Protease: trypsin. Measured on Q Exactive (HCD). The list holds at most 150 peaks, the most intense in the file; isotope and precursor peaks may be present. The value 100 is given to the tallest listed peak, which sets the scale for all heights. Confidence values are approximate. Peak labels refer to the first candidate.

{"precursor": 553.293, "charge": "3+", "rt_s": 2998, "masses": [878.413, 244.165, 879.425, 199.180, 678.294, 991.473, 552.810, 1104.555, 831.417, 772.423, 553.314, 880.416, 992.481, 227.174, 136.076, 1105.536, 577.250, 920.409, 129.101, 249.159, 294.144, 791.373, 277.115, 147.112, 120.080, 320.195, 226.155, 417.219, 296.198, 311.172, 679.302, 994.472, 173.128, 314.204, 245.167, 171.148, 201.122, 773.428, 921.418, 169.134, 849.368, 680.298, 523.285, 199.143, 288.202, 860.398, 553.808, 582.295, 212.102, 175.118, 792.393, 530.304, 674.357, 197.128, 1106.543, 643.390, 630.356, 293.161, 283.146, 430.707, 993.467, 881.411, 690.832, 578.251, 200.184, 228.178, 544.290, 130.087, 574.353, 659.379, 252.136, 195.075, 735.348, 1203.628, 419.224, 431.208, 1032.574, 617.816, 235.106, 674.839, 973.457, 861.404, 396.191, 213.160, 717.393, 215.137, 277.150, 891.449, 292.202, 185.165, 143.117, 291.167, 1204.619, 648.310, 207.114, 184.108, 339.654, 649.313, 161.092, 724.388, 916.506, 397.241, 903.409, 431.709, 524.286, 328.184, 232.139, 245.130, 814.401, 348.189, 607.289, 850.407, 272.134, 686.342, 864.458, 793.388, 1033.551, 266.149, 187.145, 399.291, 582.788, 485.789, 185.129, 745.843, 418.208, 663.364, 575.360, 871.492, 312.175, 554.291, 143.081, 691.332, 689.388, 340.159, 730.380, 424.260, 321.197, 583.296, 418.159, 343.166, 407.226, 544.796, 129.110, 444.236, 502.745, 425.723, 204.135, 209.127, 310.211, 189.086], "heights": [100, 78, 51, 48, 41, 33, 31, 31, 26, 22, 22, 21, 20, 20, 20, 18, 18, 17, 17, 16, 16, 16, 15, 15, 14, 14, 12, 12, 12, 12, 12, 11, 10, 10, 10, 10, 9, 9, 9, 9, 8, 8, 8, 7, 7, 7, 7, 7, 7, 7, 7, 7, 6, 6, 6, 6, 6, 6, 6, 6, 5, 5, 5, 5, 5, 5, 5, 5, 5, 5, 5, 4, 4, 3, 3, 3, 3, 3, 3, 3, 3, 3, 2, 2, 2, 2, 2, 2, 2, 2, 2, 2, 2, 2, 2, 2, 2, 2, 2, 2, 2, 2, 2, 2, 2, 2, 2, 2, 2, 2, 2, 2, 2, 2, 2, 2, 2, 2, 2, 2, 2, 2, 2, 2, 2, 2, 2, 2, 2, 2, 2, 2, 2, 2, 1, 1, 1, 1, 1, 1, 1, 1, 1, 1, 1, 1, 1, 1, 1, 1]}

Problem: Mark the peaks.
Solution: 147.112 y1 +K, 244.165 y2 +P, 582.295 y10^2, 617.816 y11^2 +A, 674.357 y12^2 +L, 772.423 y14^2 +PV, 212.102 b2 +NP, 311.172 b3 +V, 424.260 b4 +L, 129.101 y1-H2O, 130.087 y1-NH3, 226.155 y2-H2O, 195.075 b2-NH3, 293.161 b3-H2O, 294.144 b3-NH3, 407.226 b4-NH3, 184.108 a2, 310.211 internal PVL, 120.080 immonium F, 245.167 y2 13C, 312.175 b3 13C

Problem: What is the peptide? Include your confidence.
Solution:
- NPVLAANSTQFRDPK: 99%

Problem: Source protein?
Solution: Invertase 2 (SUC2, P00724), residues 159 to 173.

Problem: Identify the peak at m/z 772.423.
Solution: The signal at m/z 772.423 corresponds to y14^2, namely the last 14 residues (PVLAANSTQFRDPK), charge 2+.

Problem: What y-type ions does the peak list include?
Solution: y1, y2, y10, y11, y12 and y14.